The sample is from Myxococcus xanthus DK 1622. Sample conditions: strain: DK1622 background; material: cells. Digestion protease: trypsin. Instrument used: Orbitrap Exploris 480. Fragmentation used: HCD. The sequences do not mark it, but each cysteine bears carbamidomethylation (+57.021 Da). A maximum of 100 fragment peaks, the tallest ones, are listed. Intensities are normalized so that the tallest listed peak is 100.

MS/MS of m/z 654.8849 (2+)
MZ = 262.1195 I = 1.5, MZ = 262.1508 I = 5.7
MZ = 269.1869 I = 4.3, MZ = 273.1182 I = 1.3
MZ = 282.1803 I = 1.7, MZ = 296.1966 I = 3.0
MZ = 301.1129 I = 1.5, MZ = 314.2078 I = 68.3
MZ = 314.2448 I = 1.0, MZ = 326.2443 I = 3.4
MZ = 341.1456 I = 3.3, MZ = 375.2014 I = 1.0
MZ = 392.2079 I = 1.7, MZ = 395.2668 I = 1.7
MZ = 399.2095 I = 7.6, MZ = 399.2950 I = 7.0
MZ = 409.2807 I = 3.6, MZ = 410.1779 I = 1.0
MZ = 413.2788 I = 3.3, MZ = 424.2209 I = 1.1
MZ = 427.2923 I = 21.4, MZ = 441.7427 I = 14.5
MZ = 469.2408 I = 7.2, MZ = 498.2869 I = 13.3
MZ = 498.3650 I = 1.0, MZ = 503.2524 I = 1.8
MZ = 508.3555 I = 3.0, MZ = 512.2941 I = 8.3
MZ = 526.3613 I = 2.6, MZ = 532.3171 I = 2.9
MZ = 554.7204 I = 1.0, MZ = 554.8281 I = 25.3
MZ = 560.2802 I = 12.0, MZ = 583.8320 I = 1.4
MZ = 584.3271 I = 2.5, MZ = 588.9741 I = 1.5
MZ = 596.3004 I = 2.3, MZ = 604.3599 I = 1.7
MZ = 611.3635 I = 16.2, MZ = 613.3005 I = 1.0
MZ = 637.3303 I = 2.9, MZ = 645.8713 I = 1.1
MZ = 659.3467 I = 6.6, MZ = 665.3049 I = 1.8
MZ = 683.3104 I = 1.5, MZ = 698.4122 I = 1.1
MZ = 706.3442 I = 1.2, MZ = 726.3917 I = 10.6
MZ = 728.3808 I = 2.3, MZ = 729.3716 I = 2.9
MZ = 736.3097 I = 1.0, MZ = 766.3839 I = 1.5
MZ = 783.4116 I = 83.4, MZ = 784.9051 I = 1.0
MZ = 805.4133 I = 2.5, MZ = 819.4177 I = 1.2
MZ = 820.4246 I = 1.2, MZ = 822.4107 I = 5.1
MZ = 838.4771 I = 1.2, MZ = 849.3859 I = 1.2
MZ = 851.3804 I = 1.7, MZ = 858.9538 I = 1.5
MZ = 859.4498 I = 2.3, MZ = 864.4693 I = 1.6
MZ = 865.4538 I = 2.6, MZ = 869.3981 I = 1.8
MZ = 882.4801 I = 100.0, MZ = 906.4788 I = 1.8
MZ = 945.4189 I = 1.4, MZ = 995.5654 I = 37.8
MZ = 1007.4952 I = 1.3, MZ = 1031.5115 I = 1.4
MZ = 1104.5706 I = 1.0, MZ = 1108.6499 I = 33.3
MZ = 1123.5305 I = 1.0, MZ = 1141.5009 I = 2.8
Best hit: TVLIVGDVLHSR (confident)
Mods: none
Chemical formula: C58H101N17O17
Precursor mass error: -0.7 ppm
Matched intensity: 81%
Backbone bonds with an ion: 10 of 11
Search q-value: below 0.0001
Organism: Myxococcus xanthus
Precursor neutral mass: 1307.755 Da
Annotated peaks: 262.15 y2+; 399.21 y3+; 512.29 y4+; 611.36 y5+; 726.39 y6+; 783.41 y7+; 392.21 y7++; 882.48 y8+; 441.74 y8++; 995.57 y9+; 498.29 y9++; 1108.65 y10+; 554.83 y10++; 604.36 y11++; 314.21 b3+; 427.29 b4+; 526.36 b5+; 698.41 b7+; 766.38 y7-NH3+; 864.47 y8-H2O+; 865.45 y8-NH3+; 296.20 b3-H2O+; 409.28 b4-H2O+; 508.36 b5-H2O+; 399.30 a4+; 498.37 a5+; 326.24 internal VLI
Looks chimeric with: NAHSATTWSGQYVGGAEAR, charge 3, m/z 654.97; its peaks: 375.20 y3+; 410.18 b4+; 560.28 y6+; 659.35 y7+; 683.31 b7+; 822.41 y8+; 1007.50 y10+; 1141.50 b11+